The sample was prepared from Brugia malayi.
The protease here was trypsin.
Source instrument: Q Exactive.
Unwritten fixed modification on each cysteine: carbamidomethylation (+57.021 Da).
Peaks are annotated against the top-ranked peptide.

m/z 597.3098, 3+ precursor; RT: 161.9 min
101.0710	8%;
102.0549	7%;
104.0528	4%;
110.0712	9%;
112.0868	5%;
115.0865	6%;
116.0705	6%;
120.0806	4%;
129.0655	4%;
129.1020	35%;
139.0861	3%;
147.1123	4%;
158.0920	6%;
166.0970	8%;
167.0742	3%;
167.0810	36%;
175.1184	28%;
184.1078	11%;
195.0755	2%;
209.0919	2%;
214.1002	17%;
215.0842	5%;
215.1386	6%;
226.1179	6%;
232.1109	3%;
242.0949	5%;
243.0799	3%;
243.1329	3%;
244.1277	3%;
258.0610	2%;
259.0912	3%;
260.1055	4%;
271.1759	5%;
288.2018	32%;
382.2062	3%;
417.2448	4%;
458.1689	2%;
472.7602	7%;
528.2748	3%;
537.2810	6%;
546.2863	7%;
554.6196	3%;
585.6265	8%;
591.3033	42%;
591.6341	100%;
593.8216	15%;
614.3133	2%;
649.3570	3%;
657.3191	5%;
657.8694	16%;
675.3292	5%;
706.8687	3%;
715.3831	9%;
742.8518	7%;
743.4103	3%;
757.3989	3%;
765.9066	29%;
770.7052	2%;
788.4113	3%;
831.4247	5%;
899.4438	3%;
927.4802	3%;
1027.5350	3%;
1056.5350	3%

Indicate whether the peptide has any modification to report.
Modifications to report: none.

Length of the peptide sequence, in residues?
14 residues.

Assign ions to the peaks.
175.1184 -> y1 +R, 288.2018 -> y2 +L, 417.2448 -> y3 +E, 546.2863 -> y4 +E, 675.3292 -> y5 +E, 788.4113 -> y6 +I, 472.7602 -> y7^2 +R, 537.2810 -> y8^2 +E, 593.8216 -> y9^2 +L, 657.8694 -> y10^2 +K, 715.3831 -> y11^2 +D, 765.9066 -> y12^2 +T, 831.4247 -> y13^2 +M, 554.6196 -> y13^3, 260.1055 -> b2 +QM, 158.0920 -> y1-NH3, 271.1759 -> y2-NH3, 528.2748 -> y4-H2O, 657.3191 -> y5-H2O, 927.4802 -> y7-NH3, 1056.5350 -> y8-NH3, 649.3570 -> y10-NH3^2, 706.8687 -> y11-NH3^2, 757.3989 -> y12-NH3^2, 242.0949 -> b2-H2O, 243.0799 -> b2-NH3, 458.1689 -> b4-H2O, 742.8518 -> b12-H2O^2, 101.0710 -> a1, 232.1109 -> a2, 591.3033 -> p-H2O^3, 591.6341 -> p-NH3^3, 215.1386 -> internal LE-CO, 243.1329 -> internal LE, 244.1277 -> internal DK, 259.0912 -> internal EE, 102.0549 -> immonium E, 104.0528 -> immonium M, 112.0868 -> immonium R-NH3

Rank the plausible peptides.
QMTDKLERIEEELR [almost certain, 99%]